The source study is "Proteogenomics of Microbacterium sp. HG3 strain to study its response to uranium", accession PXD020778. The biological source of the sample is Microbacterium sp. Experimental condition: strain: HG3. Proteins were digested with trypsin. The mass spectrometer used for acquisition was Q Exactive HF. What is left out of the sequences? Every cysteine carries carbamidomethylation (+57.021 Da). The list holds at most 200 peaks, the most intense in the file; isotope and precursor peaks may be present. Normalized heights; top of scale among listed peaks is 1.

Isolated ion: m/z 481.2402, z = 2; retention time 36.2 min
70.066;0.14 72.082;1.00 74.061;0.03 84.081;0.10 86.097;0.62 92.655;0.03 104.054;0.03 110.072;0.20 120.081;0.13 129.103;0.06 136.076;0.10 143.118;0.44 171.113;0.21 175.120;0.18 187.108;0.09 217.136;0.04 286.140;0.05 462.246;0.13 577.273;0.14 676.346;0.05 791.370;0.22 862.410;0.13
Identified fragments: imm. V 72.082, imm. T 74.061, a2 143.118, b2 171.113, y1 175.120, b3 286.140, y3 462.246, y4 577.273, y5 676.346, y6 791.370, y7 862.410
Suggested sequence: VADVDWTR
Conf.: firm
Alternative assignments: none close
Modified residues: none | Monoisotopic mass: 960.4665 Da | Precursor error: -0.7 ppm | Explained intensity: 63% | Observed mass: 960.466 Da | Order not shown by the fragments: W6-T7